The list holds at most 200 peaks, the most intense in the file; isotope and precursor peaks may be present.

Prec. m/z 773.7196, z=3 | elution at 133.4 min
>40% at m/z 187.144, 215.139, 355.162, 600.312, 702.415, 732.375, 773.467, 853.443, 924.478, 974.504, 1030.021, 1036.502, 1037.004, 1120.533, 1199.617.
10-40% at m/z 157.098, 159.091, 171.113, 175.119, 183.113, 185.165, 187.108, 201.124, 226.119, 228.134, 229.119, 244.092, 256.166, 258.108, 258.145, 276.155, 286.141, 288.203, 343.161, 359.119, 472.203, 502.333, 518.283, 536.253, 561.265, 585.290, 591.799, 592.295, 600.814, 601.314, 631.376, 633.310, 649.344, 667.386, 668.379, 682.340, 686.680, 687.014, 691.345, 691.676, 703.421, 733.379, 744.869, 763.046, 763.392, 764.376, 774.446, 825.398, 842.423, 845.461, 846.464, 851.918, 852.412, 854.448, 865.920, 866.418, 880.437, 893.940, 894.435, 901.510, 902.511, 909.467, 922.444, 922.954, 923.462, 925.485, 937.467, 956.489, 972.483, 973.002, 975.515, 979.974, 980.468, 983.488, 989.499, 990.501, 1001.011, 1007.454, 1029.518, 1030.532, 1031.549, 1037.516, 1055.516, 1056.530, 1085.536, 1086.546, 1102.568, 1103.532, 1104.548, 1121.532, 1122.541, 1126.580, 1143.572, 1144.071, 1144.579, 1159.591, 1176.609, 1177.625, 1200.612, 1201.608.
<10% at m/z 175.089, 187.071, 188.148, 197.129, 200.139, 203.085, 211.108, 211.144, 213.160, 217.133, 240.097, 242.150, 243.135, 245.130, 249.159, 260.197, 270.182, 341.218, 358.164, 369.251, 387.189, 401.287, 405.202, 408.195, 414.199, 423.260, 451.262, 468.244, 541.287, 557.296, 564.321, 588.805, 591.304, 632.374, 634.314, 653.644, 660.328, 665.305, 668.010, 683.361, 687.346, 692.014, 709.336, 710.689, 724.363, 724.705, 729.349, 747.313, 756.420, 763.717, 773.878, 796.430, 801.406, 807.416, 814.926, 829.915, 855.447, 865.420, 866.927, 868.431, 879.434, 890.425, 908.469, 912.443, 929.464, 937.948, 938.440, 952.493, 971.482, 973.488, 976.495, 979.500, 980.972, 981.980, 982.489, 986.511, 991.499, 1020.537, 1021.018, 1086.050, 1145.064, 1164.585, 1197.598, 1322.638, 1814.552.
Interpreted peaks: 276.155 -> y2, 405.202 -> y3, 518.283 -> y4, 633.310 -> y5, 732.375 -> y6, 845.461 -> y7, 974.504 -> y8, 1102.568 -> y9, 1199.617 -> y10, 600.312 -> y10++, 924.478 -> y15++, 1103.532 -> y18++, 228.134 -> b2, 472.203 -> b4, 585.290 -> b5, 842.423 -> b7, 989.499 -> b8, 1120.533 -> b9, 258.145 -> y2-H2O, 387.189 -> y3-H2O, 956.489 -> y8-H2O, 1085.536 -> y9-NH3, 591.304 -> y10-H2O++, 591.799 -> y10-NH3++, 211.108 -> b2-NH3, 825.398 -> b7-NH3, 971.482 -> b8-H2O, 200.139 -> a2, 557.296 -> a5, 355.162 -> int PQE, 359.119 -> int NED, 468.244 -> int PQEI, 536.253 -> int KEFM, 682.340 -> int PQEIVD, 592.295 -> y10-NH3++ 13C, 600.814 -> y10++ 13C, 601.314 -> y10++ 13C2, 634.314 -> y5 13C, 733.379 -> y6 13C, 846.464 -> y7 13C, 975.515 -> y8 13C, 990.501 -> b8 13C, 991.499 -> b8 13C2, 1086.546 -> y9-NH3 13C, 1121.532 -> b9 13C, 1122.541 -> b9 13C2, 1200.612 -> y10 13C, 1201.608 -> y10 13C2
Putative peptide: INEDLKEFMPQEIVDLEEK
P(correct): 99%
Next best: none found
PTMs: none; Molecular formula: C102H163N23O36S; Matched intensity: 34%; Protein match: Ferredoxin oxidoreductase beta subunit (forB1, O67255); Location: 8-26; Species: Aquifex aeolicus

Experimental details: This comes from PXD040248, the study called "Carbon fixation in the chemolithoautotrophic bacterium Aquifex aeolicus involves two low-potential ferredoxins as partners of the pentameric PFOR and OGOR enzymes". The sample derives from Aquifex aeolicus. The sample: strain: VF5; material: cells; medium: SME mineral medium with H2/CO2 and thiosulfate; time: late exponential phase; extract: soluble fraction. The enzyme used for digestion was trypsin. For these measurements the instrument was Q Exactive and fragmentation was done by HCD.